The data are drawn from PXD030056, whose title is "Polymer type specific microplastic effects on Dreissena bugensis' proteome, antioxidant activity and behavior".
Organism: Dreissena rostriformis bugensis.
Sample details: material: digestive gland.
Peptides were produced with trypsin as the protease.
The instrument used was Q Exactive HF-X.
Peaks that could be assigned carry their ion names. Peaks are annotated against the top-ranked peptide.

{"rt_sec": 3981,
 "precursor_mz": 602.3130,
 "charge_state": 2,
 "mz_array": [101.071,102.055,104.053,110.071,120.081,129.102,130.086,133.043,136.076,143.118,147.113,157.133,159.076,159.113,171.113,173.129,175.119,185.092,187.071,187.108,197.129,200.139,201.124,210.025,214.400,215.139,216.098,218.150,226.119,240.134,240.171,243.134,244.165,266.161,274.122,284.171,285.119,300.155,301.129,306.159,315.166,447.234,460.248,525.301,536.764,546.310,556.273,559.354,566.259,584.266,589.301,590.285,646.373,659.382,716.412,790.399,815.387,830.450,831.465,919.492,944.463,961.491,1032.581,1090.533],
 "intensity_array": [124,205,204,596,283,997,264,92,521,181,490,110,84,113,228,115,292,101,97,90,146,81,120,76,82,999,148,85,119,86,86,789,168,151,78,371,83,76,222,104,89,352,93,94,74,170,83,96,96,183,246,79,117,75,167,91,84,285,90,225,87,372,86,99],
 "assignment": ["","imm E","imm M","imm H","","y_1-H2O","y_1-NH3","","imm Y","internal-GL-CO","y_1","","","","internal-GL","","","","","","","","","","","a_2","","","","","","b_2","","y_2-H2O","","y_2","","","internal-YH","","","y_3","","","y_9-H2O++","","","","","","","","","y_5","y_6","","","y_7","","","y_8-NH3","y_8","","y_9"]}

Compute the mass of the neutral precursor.
Evaluating 2 × (m/z − 1.00728) gives 1202.611 Da.

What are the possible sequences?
{"LEMNGLVYHK": "99%"}